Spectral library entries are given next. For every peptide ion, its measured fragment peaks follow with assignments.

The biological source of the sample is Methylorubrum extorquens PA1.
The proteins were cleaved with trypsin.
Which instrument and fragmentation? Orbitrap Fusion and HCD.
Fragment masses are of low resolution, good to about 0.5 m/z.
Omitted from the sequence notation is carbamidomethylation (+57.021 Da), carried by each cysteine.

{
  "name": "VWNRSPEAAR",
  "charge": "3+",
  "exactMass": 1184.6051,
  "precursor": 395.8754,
  "ms2": [[543.9, 999, "y9++"], [450.9, 777, "y8++"], [175.1, 457, "y1+"], [239.7, 447], [221.9, 394], [278.0, 287], [127.2, 209], [535.0, 202], [339.9, 192], [506.3, 161, "b9++"], [385.7, 152], [159.1, 152, "immonium W"], [272.2, 147, "y5++"], [442.3, 147], [317.2, 141, "y3+"], [457.2, 129], [400.3, 128, "b3+"], [136.2, 123], [286.1, 116, "b2+"], [387.2, 107], [258.1, 104, "a2+"], [129.2, 101], [249.1, 93], [389.7, 89], [259.1, 88], [219.1, 87], [630.5, 86], [564.0, 82], [507.1, 81], [516.4, 80], [443.1, 80], [526.3, 79], [340.9, 76], [271.4, 74], [158.1, 73, "y1-NH3+"], [432.9, 73], [187.1, 72], [267.0, 72], [322.3, 71, "b5++"], [456.4, 71], [231.2, 71], [390.8, 71], [130.1, 70], [573.4, 69], [770.5, 68], [201.2, 66], [536.1, 65], [493.8, 65], [585.6, 65], [304.1, 64], [138.2, 62], [112.2, 61], [706.3, 60], [515.5, 58], [300.9, 58], [207.7, 58], [157.1, 57, "y1-H2O+"], [544.7, 56], [378.0, 56], [283.9, 56], [116.2, 55], [254.2, 54], [313.5, 54], [243.2, 53]]
}
Confidence in the match: very high